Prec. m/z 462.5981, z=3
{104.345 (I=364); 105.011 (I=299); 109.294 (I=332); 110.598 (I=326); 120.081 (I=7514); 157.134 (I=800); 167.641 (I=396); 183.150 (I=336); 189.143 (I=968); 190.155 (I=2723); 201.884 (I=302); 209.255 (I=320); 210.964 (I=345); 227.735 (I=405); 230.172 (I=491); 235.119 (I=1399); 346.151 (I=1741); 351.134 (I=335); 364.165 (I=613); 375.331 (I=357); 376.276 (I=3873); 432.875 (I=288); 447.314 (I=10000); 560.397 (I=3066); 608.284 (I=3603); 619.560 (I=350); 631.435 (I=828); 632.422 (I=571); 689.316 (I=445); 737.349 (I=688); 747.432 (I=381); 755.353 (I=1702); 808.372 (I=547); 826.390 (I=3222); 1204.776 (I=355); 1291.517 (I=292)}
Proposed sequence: HPEPFFALAK[+229.1629]
Probability correct: 99%
Theoretical neutral mass: 1384.7706 Da
Precursor mass error: +1.3 ppm
Cleavages seen: 7 of 9
Protein's organism: Mus musculus
Precursor neutral mass: 1384.772 Da
Residues the ladder does not order: H1-P2, P4-F5
Identified fragments: 120.081 -> F immonium, 230.172 -> tag ion, 235.119 -> b(2), 346.151 -> b(3)-H2O, 364.165 -> b(3), 376.276 -> y(1), 447.314 -> y(2), 560.397 -> y(3), 608.284 -> b(5), 631.435 -> y(4), 737.349 -> b(6)-H2O, 755.353 -> b(6), 808.372 -> b(7)-H2O, 826.390 -> b(7)

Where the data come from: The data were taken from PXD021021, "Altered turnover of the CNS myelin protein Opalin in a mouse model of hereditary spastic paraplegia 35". Sample organism: Mus musculus. Myelin purified from brain by sucrose gradient; acetone precipitation, DTT reduction, acrylamide alkylation, trypsin digestion, TMTsixplex labelling, OFFGEL fractionation (12 fractions), StageTip desalting; Easy-nLC C18 60 min gradient, Orbitrap Velos HCD top10. The sample: material: brain myelin; mixed conditions: wild type and FA2H knockout at 6, 13 and 17 months. The peptides come from proteins digested with trypsin. Measured on LTQ Orbitrap Velos. The peak lists were processed by MaxQuant, which moves fragments of known charge to their 1+ m/z.